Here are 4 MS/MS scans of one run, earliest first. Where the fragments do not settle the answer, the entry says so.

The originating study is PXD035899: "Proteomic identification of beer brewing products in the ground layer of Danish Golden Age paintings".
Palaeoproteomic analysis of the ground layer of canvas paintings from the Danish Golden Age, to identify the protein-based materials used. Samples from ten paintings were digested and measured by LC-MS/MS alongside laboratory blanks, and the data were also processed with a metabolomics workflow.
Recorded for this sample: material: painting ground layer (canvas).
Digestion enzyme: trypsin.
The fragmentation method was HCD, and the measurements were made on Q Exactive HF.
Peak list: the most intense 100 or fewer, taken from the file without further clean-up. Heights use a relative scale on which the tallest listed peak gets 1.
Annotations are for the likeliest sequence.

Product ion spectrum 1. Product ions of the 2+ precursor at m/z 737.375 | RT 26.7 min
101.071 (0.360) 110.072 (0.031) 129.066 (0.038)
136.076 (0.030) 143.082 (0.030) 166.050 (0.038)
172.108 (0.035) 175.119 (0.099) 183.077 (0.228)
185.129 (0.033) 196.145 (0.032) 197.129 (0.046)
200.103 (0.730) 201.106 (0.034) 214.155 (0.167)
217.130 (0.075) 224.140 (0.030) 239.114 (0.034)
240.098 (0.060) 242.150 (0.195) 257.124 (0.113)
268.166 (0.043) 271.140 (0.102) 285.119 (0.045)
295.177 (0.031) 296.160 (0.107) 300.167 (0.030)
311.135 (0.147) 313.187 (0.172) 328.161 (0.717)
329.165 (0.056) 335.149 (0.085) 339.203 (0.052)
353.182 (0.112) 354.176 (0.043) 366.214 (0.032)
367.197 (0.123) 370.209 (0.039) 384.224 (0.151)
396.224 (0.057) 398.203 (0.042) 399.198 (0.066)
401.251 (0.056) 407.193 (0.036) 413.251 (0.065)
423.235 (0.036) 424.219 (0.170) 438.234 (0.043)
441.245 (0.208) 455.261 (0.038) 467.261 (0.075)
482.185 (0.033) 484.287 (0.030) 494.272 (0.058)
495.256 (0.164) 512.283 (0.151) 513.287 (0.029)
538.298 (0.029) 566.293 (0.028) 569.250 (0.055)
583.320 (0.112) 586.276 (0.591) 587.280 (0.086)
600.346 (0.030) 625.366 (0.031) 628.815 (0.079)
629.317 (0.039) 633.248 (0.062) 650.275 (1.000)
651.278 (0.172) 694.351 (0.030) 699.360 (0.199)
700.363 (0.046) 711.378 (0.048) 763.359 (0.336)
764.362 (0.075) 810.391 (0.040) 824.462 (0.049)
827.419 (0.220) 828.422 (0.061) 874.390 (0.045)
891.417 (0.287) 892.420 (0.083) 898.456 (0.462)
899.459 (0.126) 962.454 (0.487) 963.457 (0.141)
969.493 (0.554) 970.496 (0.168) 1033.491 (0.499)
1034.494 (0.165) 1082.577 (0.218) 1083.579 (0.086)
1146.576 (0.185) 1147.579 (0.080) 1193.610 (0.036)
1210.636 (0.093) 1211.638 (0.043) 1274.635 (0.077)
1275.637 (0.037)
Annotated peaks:
175.119	y1 +R
335.149	y2 +C(cam)
482.185	y3 +M(ox)
650.275	y5 +PA
763.359	y6 +L
891.417	y7 +Q
962.454	y8 +A
1033.491	y9 +A
1146.576	y10 +L
1274.635	y11 +Q
200.103	b2 +AQ
328.161	b3 +Q
441.245	b4 +L
512.283	b5 +A
583.320	b6 +A
711.378	b7 +Q
824.462	b8 +L
586.276	y5-CH4SO
633.248	y5-NH3
699.360	y6-CH4SO
827.419	y7-CH4SO
874.390	y7-NH3
898.456	y8-CH4SO
969.493	y9-CH4SO
1082.577	y10-CH4SO
1210.636	y11-CH4SO
183.077	b2-NH3
311.135	b3-NH3
423.235	b4-H2O
424.219	b4-NH3
494.272	b5-H2O
495.256	b5-NH3
566.293	b6-NH3
694.351	b7-NH3
172.108	a2
300.167	a3
413.251	a4
484.287	a5
143.082	int AA
185.129	int LA
214.155	int QL-CO
242.150	int QL
257.124	int QQ
271.140	int AAQ
313.187	int QLA
339.203	int QLP
370.209	int QQL
384.224	int QLAA
101.071	immonium Q
201.106	b2 isotope
329.165	b3 isotope
513.287	b5 isotope
587.280	y5-CH4SO isotope
651.278	y5 isotope
700.363	y6-CH4SO isotope
764.362	y6 isotope
828.422	y7-CH4SO isotope
892.420	y7 isotope
899.459	y8-CH4SO isotope
963.457	y8 isotope
970.496	y9-CH4SO isotope
1034.494	y9 isotope
1083.579	y10-CH4SO isotope
1147.579	y10 isotope
1211.638	y11-CH4SO isotope
1275.637	y11 isotope
Suggested sequence: AQQLAAQLPAM(ox)C(cam)R
ID confidence: very strong
Alternative assignments: none close
Modifications: oxidation on M11 and carbamidomethylation on C12; Chemical formula: C60H104N20O19S2; Calculated monoisotopic mass: 1472.7228 Da; Bond coverage: 10 of 12

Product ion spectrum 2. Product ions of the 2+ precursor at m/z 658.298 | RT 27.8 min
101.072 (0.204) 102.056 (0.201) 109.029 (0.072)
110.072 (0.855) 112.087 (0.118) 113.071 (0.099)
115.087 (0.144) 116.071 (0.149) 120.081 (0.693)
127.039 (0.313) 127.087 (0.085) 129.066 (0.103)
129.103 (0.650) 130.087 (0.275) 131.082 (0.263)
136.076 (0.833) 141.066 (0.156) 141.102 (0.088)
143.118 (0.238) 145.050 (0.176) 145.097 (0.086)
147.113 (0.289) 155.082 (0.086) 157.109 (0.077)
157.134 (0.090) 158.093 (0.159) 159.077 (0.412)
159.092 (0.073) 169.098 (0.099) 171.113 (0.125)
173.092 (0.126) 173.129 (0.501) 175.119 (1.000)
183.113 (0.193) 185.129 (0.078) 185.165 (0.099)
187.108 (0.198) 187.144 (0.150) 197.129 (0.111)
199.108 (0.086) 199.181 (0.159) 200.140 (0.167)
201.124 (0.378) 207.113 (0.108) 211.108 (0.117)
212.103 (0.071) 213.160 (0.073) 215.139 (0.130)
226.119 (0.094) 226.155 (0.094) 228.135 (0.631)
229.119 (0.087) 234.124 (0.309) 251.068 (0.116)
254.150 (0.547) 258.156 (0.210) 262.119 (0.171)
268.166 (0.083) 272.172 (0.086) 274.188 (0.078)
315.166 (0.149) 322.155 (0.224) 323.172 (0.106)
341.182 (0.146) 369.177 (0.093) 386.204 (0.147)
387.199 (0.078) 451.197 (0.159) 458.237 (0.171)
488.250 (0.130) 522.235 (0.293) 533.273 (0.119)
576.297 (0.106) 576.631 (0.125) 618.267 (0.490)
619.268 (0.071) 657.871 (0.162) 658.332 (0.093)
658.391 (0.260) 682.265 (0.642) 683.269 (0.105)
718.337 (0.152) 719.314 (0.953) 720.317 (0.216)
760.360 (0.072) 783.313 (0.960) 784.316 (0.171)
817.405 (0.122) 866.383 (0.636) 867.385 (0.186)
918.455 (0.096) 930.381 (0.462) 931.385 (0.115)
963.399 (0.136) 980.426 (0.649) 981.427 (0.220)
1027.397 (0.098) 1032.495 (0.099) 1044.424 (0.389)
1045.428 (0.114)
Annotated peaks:
175.119	y1 +R
322.155	y2 +M(ox)
451.197	y3 +E
522.235	y4 +A
682.265	y5 +C(cam)
783.313	y6 +T
930.381	y7 +F
1044.424	y8 +N
159.077	b2 +AS
386.204	b4 +LN
533.273	b5 +F
157.109	y1-H2O
158.093	y1-NH3
258.156	y2-CH4SO
387.199	y3-CH4SO
458.237	y4-CH4SO
618.267	y5-CH4SO
719.314	y6-CH4SO
866.383	y7-CH4SO
980.426	y8-CH4SO
1027.397	y8-NH3
141.066	b2-H2O
254.150	b3-H2O
369.177	b4-NH3
131.082	a2
315.166	int SLN
102.056	immonium E
112.087	immonium R-NH3
120.081	immonium F
619.268	y5-CH4SO isotope
683.269	y5 isotope
720.317	y6-CH4SO isotope
784.316	y6 isotope
867.385	y7-CH4SO isotope
931.385	y7 isotope
981.427	y8-CH4SO isotope
1045.428	y8 isotope
Suggested sequence: ASLNFTC(cam)AEM(ox)R
ID confidence: moderate
Alternative assignments: ASINFTC(cam)AEM(ox)R - very weak
The sequence fits with Ile and with Leu.

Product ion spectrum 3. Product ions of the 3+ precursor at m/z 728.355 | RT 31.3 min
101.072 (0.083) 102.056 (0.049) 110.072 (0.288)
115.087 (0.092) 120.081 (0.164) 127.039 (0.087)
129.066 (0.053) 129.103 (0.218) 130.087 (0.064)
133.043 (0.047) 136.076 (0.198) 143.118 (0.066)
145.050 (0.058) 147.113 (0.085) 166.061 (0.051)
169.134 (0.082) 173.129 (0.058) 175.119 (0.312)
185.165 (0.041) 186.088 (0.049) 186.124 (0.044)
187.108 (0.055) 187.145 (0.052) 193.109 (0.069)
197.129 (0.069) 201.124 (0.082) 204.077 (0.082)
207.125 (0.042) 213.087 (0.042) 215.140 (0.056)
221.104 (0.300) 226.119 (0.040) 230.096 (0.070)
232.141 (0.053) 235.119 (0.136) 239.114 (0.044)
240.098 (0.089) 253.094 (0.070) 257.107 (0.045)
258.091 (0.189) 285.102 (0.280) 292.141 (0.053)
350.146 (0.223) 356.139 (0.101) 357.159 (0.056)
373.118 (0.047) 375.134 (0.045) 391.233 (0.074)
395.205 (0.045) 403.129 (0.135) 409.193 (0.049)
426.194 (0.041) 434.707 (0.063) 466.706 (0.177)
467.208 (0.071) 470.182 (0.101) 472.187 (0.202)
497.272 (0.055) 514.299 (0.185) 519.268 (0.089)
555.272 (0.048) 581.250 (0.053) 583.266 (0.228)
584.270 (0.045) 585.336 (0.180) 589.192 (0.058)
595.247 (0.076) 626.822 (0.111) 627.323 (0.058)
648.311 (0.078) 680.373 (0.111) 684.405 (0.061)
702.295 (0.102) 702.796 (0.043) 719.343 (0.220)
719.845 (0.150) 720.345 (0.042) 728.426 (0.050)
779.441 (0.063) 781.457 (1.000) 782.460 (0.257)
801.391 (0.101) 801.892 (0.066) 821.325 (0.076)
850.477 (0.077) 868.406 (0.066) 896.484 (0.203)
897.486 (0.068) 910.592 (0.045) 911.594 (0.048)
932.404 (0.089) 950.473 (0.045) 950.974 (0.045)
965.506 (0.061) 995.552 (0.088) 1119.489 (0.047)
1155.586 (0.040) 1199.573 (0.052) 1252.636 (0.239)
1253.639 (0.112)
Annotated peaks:
175.119	y1 +R
285.102	b2 +M(ox)H
356.139	b3 +A
470.182	b4 +N
583.266	b5 +L
409.193	b7^2+ +PH
932.404	b8 +D
466.706	b8^2+
595.247	b10^2+ +PC(cam)
702.295	b12^2+ +VD
221.104	b2-CH4SO
292.141	b3-CH4SO
519.268	b5-CH4SO
868.406	b8-CH4SO
257.107	a2
555.272	a5
101.072	immonium Q
110.072	immonium H
133.043	immonium C(cam)
467.208	b8^2+ isotope
584.270	b5 isotope
702.796	b12^2+ isotope
Suggested sequence: M(ox)HANLPHDPC(cam)VDPVAPLQR
ID confidence: strong
Alternative assignments: none close
Modifications: oxidation on M1 and carbamidomethylation on C10; Chemical formula: C93H147N29O28S2; Calculated monoisotopic mass: 2182.0412 Da; Bond coverage: 9 of 18

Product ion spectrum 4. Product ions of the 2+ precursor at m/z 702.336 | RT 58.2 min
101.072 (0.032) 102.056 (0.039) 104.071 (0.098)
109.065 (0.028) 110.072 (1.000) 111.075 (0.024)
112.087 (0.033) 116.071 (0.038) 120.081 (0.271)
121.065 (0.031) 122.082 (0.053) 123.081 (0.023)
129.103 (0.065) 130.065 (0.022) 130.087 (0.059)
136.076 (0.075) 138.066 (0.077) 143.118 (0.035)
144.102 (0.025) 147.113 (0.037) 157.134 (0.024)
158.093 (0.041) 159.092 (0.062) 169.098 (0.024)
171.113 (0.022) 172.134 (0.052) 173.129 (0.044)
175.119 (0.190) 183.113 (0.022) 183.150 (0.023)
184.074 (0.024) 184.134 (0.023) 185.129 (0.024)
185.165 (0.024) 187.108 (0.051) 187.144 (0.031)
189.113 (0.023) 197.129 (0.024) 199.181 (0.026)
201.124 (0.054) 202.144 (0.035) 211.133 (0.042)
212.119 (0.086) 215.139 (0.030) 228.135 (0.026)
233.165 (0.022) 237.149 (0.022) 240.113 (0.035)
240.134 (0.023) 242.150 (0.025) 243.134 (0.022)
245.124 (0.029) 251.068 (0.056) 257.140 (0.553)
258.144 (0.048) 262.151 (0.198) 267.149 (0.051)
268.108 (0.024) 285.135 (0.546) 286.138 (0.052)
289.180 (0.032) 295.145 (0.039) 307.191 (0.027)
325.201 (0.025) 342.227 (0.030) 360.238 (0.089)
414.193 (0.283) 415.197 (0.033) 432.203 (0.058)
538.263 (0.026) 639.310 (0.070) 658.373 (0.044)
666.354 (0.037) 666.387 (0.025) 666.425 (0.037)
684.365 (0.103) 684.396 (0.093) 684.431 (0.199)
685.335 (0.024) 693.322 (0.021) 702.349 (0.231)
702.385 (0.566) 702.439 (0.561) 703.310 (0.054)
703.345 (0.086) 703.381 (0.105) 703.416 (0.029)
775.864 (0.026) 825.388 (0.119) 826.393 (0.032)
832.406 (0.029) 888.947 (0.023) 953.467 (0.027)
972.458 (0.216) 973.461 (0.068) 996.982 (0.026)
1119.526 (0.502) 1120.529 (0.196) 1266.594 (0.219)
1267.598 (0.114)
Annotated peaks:
175.119	y1 +R
262.151	y2 +S
538.263	y4 +FE
639.310	y5 +T
825.388	y6 +W
972.458	y7 +F
1119.526	y8 +F
1266.594	y9 +F
285.135	b2 +HF
432.203	b3 +F
158.093	y1-NH3
245.124	y2-NH3
414.193	b3-H2O
257.140	a2
693.322	p-H2O^2+
267.149	int FF-CO
295.145	int FF
102.056	immonium E
110.072	immonium H
112.087	immonium R-NH3
120.081	immonium F
159.092	immonium W
111.075	immonium H isotope
258.144	a2 isotope
286.138	b2 isotope
415.197	b3-H2O isotope
826.393	y6 isotope
973.461	y7 isotope
1120.529	y8 isotope
1267.598	y9 isotope
Suggested sequence: HFFFWTFESR
ID confidence: very strong
Alternative assignments: none close
Modifications: none; Chemical formula: C71H86N16O15; Calculated monoisotopic mass: 1402.6459 Da; Bond coverage: 8 of 9